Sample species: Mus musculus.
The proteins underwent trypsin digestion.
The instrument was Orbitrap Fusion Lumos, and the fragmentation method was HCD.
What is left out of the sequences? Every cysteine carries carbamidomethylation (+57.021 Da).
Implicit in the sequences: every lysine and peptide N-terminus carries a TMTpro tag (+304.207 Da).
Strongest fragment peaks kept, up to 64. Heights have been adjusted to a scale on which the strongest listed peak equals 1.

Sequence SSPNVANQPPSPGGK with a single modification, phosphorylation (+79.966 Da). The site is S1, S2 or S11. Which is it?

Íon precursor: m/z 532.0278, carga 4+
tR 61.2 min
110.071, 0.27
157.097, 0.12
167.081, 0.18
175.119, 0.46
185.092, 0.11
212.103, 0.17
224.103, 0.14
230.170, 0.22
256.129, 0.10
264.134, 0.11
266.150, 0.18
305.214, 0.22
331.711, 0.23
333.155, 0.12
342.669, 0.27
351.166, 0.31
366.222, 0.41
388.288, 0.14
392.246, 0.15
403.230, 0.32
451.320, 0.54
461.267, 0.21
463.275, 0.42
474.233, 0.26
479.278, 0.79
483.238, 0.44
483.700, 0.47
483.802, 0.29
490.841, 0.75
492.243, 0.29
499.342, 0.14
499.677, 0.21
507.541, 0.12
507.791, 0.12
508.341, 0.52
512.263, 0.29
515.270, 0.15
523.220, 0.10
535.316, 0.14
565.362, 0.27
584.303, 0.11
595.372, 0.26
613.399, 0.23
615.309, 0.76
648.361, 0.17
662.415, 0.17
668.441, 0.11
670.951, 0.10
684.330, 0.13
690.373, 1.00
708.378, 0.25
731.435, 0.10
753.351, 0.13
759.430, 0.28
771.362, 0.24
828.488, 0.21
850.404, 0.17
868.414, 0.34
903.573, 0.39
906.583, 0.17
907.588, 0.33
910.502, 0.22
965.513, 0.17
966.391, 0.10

b2 at 479.278, y7^2+ at 512.263 and b4 at 690.373: consistent with S11, not with S2. Evidence: b2 at 479.278, y7^2+ at 512.263 and b4 at 690.373. Fits S11. Does not fit S1. The location is S11: SSPNVANQPPS[+79.9663]PGGK.

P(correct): 0.99
Labelled peaks: 451.320 = y1 | 508.341 = y2 | 565.362 = y3 | 662.415 = y4 | 331.711 = y4^2+ | 512.263 = y7^2+ | 392.246 = b1 | 479.278 = b2 | 690.373 = b4 | 731.435 = y5-H3PO4 | 366.222 = y5-H3PO4^2+ | 828.488 = y6-H3PO4 | 463.275 = y7-H3PO4^2+ | 461.267 = b2-H2O | 212.103 = internal PGG | 305.214 = intact tag